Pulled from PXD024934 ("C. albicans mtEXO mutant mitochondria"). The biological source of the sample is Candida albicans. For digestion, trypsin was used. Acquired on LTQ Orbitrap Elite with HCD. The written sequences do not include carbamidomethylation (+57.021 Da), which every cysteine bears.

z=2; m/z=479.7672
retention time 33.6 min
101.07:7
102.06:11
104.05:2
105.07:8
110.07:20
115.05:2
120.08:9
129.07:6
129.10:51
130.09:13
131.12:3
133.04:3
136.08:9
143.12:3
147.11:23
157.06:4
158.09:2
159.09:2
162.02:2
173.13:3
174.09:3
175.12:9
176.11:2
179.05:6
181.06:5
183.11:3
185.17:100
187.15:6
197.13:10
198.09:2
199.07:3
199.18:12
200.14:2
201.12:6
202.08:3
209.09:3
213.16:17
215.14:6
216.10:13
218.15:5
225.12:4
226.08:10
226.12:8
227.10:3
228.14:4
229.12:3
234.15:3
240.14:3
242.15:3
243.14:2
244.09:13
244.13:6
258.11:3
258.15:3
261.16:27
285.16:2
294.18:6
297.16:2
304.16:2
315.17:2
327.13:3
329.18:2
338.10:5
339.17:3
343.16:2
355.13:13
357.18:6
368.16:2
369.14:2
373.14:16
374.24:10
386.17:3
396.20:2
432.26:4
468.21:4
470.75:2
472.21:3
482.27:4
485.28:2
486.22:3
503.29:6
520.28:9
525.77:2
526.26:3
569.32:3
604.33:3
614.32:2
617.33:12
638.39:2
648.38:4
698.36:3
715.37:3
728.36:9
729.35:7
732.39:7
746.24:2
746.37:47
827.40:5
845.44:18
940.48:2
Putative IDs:
1. LVENELNK, firm, 99%
Modified residues: none | Molecular formula: C41H71N11O15 | Monoisotopic mass: 957.5131 Da | Share of listed intensity explained: 62% | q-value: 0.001 | Organism: Candida albicans | Neutral mass: 957.520 Da
Fragment matches:
185.17 → a2
129.10 → y1-H2O
746.37 → y6
261.16 → y2
147.11 → y1
845.44 → y7
213.16 → b2
373.14 → internal ENE
130.09 → y1-NH3
216.10 → internal EN-CO
355.13 → internal ENE-H2O
244.09 → internal EN
617.33 → y5
102.06 → imm E
374.24 → y3
226.08 → internal EN-H2O
728.36 → y6-H2O
729.35 → y6-NH3
244.13 → y2-NH3
201.12 → internal VE-CO
503.29 → y4
357.18 → internal NEL
228.14 → internal LN
472.21 → internal VENE
339.17 → internal NEL-H2O
486.22 → internal ENEL
229.12 → internal VE
343.16 → internal VEN
200.14 → internal LN-CO
243.14 → y4-H2O 2+
485.28 → y4-H2O